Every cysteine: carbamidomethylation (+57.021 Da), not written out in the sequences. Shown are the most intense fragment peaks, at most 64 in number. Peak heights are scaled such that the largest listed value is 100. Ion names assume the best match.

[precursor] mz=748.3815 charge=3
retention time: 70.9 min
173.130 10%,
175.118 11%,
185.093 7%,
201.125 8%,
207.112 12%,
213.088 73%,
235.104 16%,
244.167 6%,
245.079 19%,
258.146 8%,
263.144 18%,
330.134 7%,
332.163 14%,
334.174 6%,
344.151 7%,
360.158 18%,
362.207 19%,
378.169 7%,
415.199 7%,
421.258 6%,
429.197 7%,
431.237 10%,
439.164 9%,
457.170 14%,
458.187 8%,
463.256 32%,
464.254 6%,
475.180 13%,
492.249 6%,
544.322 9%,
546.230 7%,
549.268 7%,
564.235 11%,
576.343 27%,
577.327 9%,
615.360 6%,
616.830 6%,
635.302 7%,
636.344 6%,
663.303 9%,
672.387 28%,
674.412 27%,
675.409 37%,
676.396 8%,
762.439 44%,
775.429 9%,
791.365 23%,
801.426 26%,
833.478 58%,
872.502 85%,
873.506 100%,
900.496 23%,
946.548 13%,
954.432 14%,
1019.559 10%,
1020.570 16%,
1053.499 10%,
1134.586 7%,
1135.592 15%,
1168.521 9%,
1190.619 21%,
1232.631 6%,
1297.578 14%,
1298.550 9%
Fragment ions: y3 at 362.207; y4 at 463.256; y5 at 576.343; y6 at 675.409; y7 at 762.439; y8 at 833.478; y9 at 946.548; y11 at 1190.619; b2 at 235.104; b3 at 334.174; b5 at 564.235; b6 at 663.303; b7 at 791.365; b8 at 954.432; b9 at 1053.499; b10 at 1168.521; b11 at 1297.578; y2-NH3 at 258.146; y12-H2O++ at 636.344; b5-H2O at 546.230; a2 at 207.112; int(VDD) at 330.134; int(YVD) at 378.169
ID: YAVDDVQYVDEIASVLTSQK, probability 0.99
Molecular formula: C99H155N23O36 | Bond coverage: 15 of 19 | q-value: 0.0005 | Protein's organism: Homo sapiens | Measured neutral mass: 2242.123 Da

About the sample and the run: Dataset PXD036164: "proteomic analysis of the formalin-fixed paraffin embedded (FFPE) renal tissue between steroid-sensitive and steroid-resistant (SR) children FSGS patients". The biological source of the sample is Homo sapiens. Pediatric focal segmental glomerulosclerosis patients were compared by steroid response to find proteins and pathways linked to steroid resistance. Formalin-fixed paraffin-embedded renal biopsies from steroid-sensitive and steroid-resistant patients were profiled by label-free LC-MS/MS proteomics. Sample details: material: kidney biopsy, formalin-fixed paraffin-embedded; clinical group: focal segmental glomerulosclerosis (children). Proteins were subjected to digestion with trypsin. Mass spectrometer: Q Exactive HF. Fragmentation method: HCD.